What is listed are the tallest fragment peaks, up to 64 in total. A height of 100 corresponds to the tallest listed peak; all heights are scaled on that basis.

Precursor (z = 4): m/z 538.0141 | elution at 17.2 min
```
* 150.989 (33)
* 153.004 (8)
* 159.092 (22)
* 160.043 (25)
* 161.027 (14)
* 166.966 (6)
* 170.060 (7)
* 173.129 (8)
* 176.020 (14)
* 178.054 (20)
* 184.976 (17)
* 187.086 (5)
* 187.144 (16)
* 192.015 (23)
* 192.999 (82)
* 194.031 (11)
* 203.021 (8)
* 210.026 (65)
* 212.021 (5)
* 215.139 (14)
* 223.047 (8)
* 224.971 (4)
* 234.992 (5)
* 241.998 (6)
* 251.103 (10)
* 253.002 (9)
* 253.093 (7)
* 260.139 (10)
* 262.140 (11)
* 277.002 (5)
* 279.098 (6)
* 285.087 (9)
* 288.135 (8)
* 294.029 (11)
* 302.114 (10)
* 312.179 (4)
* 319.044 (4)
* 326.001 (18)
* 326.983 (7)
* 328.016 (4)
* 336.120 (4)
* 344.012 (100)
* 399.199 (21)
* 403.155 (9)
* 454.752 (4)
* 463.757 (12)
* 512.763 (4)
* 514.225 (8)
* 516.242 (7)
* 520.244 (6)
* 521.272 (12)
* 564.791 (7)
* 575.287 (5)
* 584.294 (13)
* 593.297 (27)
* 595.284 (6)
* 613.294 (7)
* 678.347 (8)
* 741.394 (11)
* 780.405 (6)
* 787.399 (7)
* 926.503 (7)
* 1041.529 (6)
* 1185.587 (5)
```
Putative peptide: ITWDYDGIGSN[Deamidated]GKKVDHDK [99%]
PTMs: deamidation on N11
Monoisotopic mass: 2148.0124 Da
Error: +6.9 ppm
Matched intensity: 27%
Backbone bonds with an ion: 12 of 18
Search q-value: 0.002
Residues the ladder does not order: I1-T2, W3-D4, Y5-D6, G7-I8, G12-K13, D18-K19
Peaks accounted for:
```
* 150.989 (33) <unknown>
* 153.004 (8) <unknown>
* 159.092 (22) <W immonium>
* 160.043 (25) <unknown>
* 161.027 (14) <unknown>
* 166.966 (6) <unknown>
* 170.060 (7) <unknown>
* 173.129 (8) <unknown>
* 176.020 (14) <unknown>
* 178.054 (20) <unknown>
* 184.976 (17) <unknown>
* 187.086 (5) <unknown>
* 187.144 (16) <a2>
* 192.015 (23) <unknown>
* 192.999 (82) <unknown>
* 194.031 (11) <unknown>
* 203.021 (8) <unknown>
* 210.026 (65) <unknown>
* 212.021 (5) <unknown>
* 215.139 (14) <b2>
* 223.047 (8) <unknown>
* 224.971 (4) <unknown>
* 234.992 (5) <unknown>
* 241.998 (6) <unknown>
* 251.103 (10) <unknown>
* 253.002 (9) <unknown>
* 253.093 (7) <unknown>
* 260.139 (10) <unknown>
* 262.140 (11) <y2>
* 277.002 (5) <unknown>
* 279.098 (6) <unknown>
* 285.087 (9) <unknown>
* 288.135 (8) <unknown>
* 294.029 (11) <unknown>
* 302.114 (10) <unknown>
* 312.179 (4) <unknown>
* 319.044 (4) <unknown>
* 326.001 (18) <unknown>
* 326.983 (7) <unknown>
* 328.016 (4) <unknown>
* 336.120 (4) <int YDG>
* 344.012 (100) <unknown>
* 399.199 (21) <y3>
* 403.155 (9) <unknown>
* 454.752 (4) <y8-H2O++>
* 463.757 (12) <y8++>
* 512.763 (4) <y9-NH3++>
* 514.225 (8) <y4>
* 516.242 (7) <b4>
* 520.244 (6) <unknown>
* 521.272 (12) <y9++>
* 564.791 (7) <y10++>
* 575.287 (5) <unknown>
* 584.294 (13) <y11-H2O++>
* 593.297 (27) <y11++>
* 595.284 (6) <y5-H2O>
* 613.294 (7) <y5>
* 678.347 (8) <y13++>
* 741.394 (11) <y6>
* 780.405 (6) <unknown>
* 787.399 (7) <unknown>
* 926.503 (7) <y8>
* 1041.529 (6) <y9>
* 1185.587 (5) <y11>
```

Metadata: Proteins were subjected to digestion with trypsin. Fragmentation: HCD; instrument: Q Exactive HF.